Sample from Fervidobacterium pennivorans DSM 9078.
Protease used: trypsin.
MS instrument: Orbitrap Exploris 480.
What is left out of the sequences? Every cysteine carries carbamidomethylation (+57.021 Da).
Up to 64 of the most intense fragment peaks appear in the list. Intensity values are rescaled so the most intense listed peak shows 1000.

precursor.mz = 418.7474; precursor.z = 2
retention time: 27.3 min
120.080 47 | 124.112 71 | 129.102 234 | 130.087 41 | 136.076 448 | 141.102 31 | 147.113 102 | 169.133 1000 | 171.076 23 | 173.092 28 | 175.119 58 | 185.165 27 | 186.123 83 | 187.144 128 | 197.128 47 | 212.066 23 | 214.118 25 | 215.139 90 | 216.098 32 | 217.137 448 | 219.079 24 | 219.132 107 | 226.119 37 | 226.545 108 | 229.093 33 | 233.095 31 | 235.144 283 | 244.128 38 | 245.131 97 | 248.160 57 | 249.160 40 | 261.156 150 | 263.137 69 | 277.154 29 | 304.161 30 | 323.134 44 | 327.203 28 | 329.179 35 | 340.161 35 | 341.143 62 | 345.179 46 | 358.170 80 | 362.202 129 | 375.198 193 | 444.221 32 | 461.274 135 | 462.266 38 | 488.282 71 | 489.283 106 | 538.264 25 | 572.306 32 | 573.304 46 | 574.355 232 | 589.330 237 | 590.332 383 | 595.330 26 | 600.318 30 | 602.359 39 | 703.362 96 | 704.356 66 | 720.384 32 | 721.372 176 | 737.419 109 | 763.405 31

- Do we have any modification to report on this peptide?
  No, none.

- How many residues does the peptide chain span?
  Peptide length = 7 residues.

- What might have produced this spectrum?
  - VYIVNTK - 99%

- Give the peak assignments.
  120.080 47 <none> | 124.112 71 <none> | 129.102 234 <y1-H2O+> | 130.087 41 <y1-NH3+> | 136.076 448 <imm Y> | 141.102 31 <none> | 147.113 102 <y1+> | 169.133 1000 <none> | 171.076 23 <none> | 173.092 28 <none> | 175.119 58 <none> | 185.165 27 <none> | 186.123 83 <none> | 187.144 128 <none> | 197.128 47 <none> | 212.066 23 <none> | 214.118 25 <none> | 215.139 90 <none> | 216.098 32 <none> | 217.137 448 <none> | 219.079 24 <none> | 219.132 107 <none> | 226.119 37 <none> | 226.545 108 <none> | 229.093 33 <none> | 233.095 31 <none> | 235.144 283 <a2+> | 244.128 38 <none> | 245.131 97 <b2-H2O+> | 248.160 57 <y2+> | 249.160 40 <none> | 261.156 150 <none> | 263.137 69 <b2+> | 277.154 29 <none> | 304.161 30 <none> | 323.134 44 <none> | 327.203 28 <internal IVN> | 329.179 35 <none> | 340.161 35 <none> | 341.143 62 <none> | 345.179 46 <y3-NH3+> | 358.170 80 <none> | 362.202 129 <y3+> | 375.198 193 <none> | 444.221 32 <none> | 461.274 135 <y4+> | 462.266 38 <none> | 488.282 71 <none> | 489.283 106 <none> | 538.264 25 <none> | 572.306 32 <b5-NH3+> | 573.304 46 <none> | 574.355 232 <y5+> | 589.330 237 <b5+> | 590.332 383 <none> | 595.330 26 <none> | 600.318 30 <none> | 602.359 39 <none> | 703.362 96 <none> | 704.356 66 <none> | 720.384 32 <y6-NH3+> | 721.372 176 <none> | 737.419 109 <y6+> | 763.405 31 <none>

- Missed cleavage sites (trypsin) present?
  Missed sites: 0.

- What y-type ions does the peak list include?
  y1, y2, y3, y4, y5 and y6.

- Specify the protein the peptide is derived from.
  Uncharacterized protein (Ferpe_0376, H9UAH3), residues 84 to 90.

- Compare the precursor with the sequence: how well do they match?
  The m/z should be 418.7475 in theory, so the error is -0.1 ppm.